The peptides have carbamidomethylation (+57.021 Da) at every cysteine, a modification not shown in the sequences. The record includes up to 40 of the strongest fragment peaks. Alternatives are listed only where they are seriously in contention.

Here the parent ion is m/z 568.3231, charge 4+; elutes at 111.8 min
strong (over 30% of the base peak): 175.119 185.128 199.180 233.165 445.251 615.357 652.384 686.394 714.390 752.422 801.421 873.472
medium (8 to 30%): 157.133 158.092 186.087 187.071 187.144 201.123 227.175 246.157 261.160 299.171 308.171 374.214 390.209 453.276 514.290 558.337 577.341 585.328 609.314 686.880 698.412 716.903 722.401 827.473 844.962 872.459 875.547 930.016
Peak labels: 158.092 -> y1-NH3 | 175.119 -> y1 | 186.087 -> internal-NA | 187.071 -> internal-EG | 199.180 -> a2 | 227.175 -> b2 | 299.171 -> internal-LNA | 453.276 -> y7 2+ | 615.357 -> y10-NH3 2+ | 652.384 -> y11 2+ | 716.903 -> y12 2+ | 752.422 -> y13 2+ | 844.962 -> y15 2+ | 873.472 -> y16 2+ | 930.016 -> y17 2+
First choice: LLNALGGQAEGLLDRLPHQVR (confidence 90%)
Modifications: none | Formula: C99H168N32O29 | Calculated mass: 2269.2655 Da | Mass error: -1.0 ppm | Bond coverage: 9 of 20 | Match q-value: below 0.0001 | From protein: Protein EcsC (SPO3054, Q5LNZ8) | Protein positions: 33-53 | Organism: Ruegeria pomeroyi
Apparently also in the isolation window: LALTDLAMADAGIAQAR (3+), giving 185.128 -> b2 | 246.157 -> y2 | 374.214 -> y3 | 445.251 -> y4 | 514.290 -> b5 | 558.337 -> y5 | 686.394 -> y7 | 698.412 -> b7 | 801.421 -> y8 | 872.459 -> y9

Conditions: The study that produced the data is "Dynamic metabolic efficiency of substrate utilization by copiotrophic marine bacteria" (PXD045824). Organisms in this study: Alteromonas macleodii and Ruegeria pomeroyi DSS-3. Sample details: strain: DSS-3; material: cells; medium: glucose + acetate. Protease: trypsin. The mass spectrometer was Orbitrap Fusion.